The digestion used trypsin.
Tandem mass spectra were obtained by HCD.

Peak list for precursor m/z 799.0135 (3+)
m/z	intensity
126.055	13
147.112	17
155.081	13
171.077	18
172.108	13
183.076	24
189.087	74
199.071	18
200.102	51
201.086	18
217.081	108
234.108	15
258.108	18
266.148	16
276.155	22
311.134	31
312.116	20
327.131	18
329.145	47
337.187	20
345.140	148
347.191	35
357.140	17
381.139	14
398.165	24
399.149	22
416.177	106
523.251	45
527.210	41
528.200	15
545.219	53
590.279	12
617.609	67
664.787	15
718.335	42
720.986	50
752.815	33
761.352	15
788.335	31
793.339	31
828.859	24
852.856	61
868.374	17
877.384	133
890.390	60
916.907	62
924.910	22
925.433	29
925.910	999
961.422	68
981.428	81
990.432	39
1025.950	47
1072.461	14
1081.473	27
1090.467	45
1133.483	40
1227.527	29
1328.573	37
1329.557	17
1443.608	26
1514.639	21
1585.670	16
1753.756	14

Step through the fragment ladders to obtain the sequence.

The precursor at m/z 799.0135 with charge 3+ has a neutral mass of 2394.019 Da.

y ladder, starting at 19.018 for water plus a proton, read from the C-terminus:
y1 147.112: +128.094 = K
y2 276.155: +129.043 = E
y3 347.191: +71.036 = A
y5 590.279: +243.088 = a mass that would fit D + Q, or E + N, or G + W
y6 718.335: +128.056 = Q
y8 890.390: +172.055 = a mass that would fit D + G
y9 961.422: +71.032 = A
y10 1090.467: +129.045 = E
y11 1227.527: +137.060 = H
y12 1328.573: +101.046 = T
y13 1443.608: +115.035 = D
y14 1514.639: +71.031 = A
y15 1585.670: +71.031 = A
y17 1753.756: +168.086 = a mass that would fit A + P
How far from the last y ion to MH+? 641.27 = an unresolved gap

b series, N-terminal residue first, counted from a proton (1.007):
b2 217.081: +216.074 = a mass that would fit D + T, or E + S
b3 345.140: +128.059 = Q
b4 416.177: +71.037 = A
b5 545.219: +129.042 = E

The complement of y 1753.756 lies 97.06 from b 545.219: P

So far the sequence reads [216.074]QAEP[168.086]AADTHEA[172.055]Q[243.088]AEK, with masses in place of the unread parts.

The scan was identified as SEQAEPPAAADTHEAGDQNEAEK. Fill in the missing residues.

SE accounts for the 216.074 gap (calc. 216.075).
PA accounts for the 168.086 gap (calc. 168.090).
GD accounts for the 172.055 gap (calc. 172.048).
NE accounts for the 243.088 gap (calc. 243.086).
Whole peptide: calculated 2394.021 Da, measured 2394.019.

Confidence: 99%
Labelled peaks: y1 = 147.112 | QA-CO internal = 172.108 | AE-H2O internal = 183.076 | a2 = 189.087 | b2-H2O = 199.071 | QA internal = 200.102 | AE internal = 201.086 | b2 = 217.081 | EQ internal = 258.108 | PPA internal = 266.148 | y2 = 276.155 | EQA-H2O internal = 311.134 | b3-H2O = 327.131 | EQA internal = 329.145 | PPAA internal = 337.187 | b3 = 345.140 | y3 = 347.191 | b4-H2O = 398.165 | b4-NH3 = 399.149 | b4 = 416.177 | PPAAAD internal = 523.251 | b5-H2O = 527.210 | b5 = 545.219 | y5 = 590.279 | y12 2+ = 664.787 | y6 = 718.335 | y15 2+ = 793.339 | y16 2+ = 828.859 | y17-H2O 2+ = 868.374 | y17 2+ = 877.384 | y8 = 890.390 | y18-H2O 2+ = 916.907 | y18 2+ = 925.910 | y9 = 961.422 | y19-H2O 2+ = 981.428 | y19 2+ = 990.432 | y20 2+ = 1025.950 | y10-H2O = 1072.461 | y21-NH3 2+ = 1081.473 | y10 = 1090.467 | y11 = 1227.527 | y12 = 1328.573 | y13 = 1443.608 | y14 = 1514.639 | y15 = 1585.670 | y17 = 1753.756